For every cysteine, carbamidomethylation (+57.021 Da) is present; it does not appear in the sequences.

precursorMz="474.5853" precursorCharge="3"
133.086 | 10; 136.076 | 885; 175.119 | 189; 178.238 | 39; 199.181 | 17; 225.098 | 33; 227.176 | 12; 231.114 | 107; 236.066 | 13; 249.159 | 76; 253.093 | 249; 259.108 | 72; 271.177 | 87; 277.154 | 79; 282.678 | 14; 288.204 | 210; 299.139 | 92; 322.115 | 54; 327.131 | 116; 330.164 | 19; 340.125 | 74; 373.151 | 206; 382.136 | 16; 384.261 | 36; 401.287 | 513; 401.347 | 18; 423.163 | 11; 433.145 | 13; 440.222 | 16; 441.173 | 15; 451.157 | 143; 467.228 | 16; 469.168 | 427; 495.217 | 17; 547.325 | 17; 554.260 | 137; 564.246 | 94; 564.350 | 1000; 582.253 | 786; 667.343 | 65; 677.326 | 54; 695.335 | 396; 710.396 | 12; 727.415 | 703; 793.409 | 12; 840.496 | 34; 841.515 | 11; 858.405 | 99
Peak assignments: 175.119 (y1), 288.204 (y2), 401.287 (y3), 564.350 (y4), 282.678 (y4++), 727.415 (y5), 840.496 (y6), 253.093 (b2), 340.125 (b3), 469.168 (b4), 582.253 (b5), 695.335 (b6), 858.405 (b7), 271.177 (y2-NH3), 384.261 (y3-NH3), 547.325 (y4-NH3), 322.115 (b3-H2O), 451.157 (b4-H2O), 564.246 (b5-H2O), 677.326 (b6-H2O), 225.098 (a2), 441.173 (a4), 554.260 (a5), 667.343 (a6), 199.181 (LL-CO internal), 227.176 (LL internal), 249.159 (LY-CO internal), 277.154 (LY internal), 330.164 (SEL internal), 440.222 (LYY internal), 467.228 (HSEL internal), 136.076 (imm Y)
Call: DHSELLYYILR, 99%
Modified residues: none; Elemental formula: C66H100N16O19; Bond coverage: 9 of 10; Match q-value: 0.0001; Precursor neutral mass: 1420.734 Da

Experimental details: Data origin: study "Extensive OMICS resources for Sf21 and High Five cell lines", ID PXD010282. The study's record names Spodoptera frugiperda and Trichoplusia ni. Experimental condition: strain: High Five; material: cells; extract: tryptic peptides, high pH reversed-phase prefractionated; method: MaxQuant Andromeda peak list, HCD FTMS. The protease here was trypsin. Note that fragments of known charge are reported as if singly charged.